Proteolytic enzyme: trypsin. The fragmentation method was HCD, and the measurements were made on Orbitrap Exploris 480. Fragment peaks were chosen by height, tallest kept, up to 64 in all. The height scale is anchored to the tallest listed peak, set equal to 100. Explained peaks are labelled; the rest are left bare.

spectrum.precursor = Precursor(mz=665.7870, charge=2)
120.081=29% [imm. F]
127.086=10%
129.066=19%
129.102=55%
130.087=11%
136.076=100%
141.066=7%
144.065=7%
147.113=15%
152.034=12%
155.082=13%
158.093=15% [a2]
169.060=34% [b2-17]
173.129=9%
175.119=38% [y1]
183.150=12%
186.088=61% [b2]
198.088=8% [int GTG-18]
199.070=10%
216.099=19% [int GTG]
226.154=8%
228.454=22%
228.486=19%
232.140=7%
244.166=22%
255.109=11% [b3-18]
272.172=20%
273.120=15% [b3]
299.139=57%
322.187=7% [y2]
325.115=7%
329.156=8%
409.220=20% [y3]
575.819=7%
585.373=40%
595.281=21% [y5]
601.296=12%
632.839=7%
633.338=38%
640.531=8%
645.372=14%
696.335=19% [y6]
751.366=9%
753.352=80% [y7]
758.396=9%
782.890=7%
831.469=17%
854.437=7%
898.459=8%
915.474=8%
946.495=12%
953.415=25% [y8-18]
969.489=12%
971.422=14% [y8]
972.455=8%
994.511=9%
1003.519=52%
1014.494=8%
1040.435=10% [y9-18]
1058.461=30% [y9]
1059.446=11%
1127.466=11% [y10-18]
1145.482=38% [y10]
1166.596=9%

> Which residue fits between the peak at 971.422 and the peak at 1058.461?
That is a gap of 87.039, so it matches serine (S) (residue mass 87.032).

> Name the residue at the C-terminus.
Arginine (R)

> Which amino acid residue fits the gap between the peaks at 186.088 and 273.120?
The residue matching the gap of 87.032 is serine (S), residue mass 87.032.

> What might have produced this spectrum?
GQSSW[Dioxidation]GTGESFR
Probability correct: 90%

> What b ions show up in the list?
b2 and b3.

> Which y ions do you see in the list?
y1, y2, y3, y5, y6, y7, y8, y9 and y10.

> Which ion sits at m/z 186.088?
The signal at m/z 186.088 is annotated b2: the first 2 residues (GQ), charge 1+.

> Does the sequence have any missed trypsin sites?
Zero missed sites.